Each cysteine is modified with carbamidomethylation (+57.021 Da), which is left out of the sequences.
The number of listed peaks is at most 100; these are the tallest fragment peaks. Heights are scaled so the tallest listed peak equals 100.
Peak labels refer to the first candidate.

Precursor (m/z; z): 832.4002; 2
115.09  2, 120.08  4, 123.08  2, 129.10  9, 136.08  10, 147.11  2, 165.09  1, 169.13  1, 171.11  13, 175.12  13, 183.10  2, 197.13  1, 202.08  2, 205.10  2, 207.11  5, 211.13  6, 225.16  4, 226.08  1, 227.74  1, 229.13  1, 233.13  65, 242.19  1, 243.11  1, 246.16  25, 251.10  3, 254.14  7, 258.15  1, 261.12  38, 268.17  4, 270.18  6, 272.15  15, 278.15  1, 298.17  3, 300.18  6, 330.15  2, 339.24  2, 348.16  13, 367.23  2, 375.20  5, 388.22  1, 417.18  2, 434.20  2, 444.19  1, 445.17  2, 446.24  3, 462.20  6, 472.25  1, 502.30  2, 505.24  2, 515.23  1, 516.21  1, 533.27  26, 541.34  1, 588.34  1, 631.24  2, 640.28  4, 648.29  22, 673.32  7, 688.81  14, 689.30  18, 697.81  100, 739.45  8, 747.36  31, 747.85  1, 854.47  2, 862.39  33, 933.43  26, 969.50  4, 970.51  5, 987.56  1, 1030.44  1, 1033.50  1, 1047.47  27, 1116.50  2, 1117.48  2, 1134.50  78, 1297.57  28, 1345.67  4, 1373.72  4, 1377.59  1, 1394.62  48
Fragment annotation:
| m/z | ion |
|---|---|
| 697.81 | y13(2+) |
| 1134.50 | y11 |
| 233.13 | internal-PY-CO |
| 1394.62 | y13 |
| 261.12 | internal-PY |
| 862.39 | y8 |
| 747.36 | y7 |
| 1297.57 | y12 |
| 1047.47 | y10 |
| 933.43 | y9 |
| 533.27 | y5 |
| 246.16 | y2 |
| 648.29 | y6 |
| 689.30 | y13-NH3(2+) |
| 688.81 | y13-H2O(2+) |
| 348.16 | internal-PYS |
| 175.12 | y1 |
| 171.11 | b2 |
| 136.08 | imm. Y |
| 462.20 | internal-PYSN |
| 270.18 | b3 |
| 375.20 | y3 |
| 640.28 | y12-H2O(2+) |
| 251.10 | internal-YS |
| 446.24 | y4 |
| 330.15 | internal-PYS-H2O |
| 1116.50 | y11-H2O |
| 367.23 | b4 |
| 1117.48 | y11-NH3 |
| 202.08 | internal-SN |
| 339.24 | a4 |
| 1377.59 | y13-NH3 |
| 1030.44 | y10-NH3 |
| 229.13 | y2-NH3 |
| 169.13 | internal-VP-CO |
| 242.19 | a3 |
| 197.13 | internal-VP |
Ranked matches:
1) LGVPYSNADVDSAEAR	99%
Mods: none | Elemental formula: C70H110N20O27 | Calculated monoisotopic mass: 1662.7849 Da | Error: +0.6 ppm | Share of listed intensity explained: 83% | Bonds covered: 14 of 15 | Protein match: cytochrome-c oxidase (ccoNO, Q1D0Z3) | Position in protein: 711-726 | Precursor neutral mass: 1662.786 Da

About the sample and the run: The sample material stems from Myxococcus xanthus DK 1622. Experimental condition: strain: DK1622 derivative. The sample was digested using trypsin. Instrument for these spectra: Q Exactive.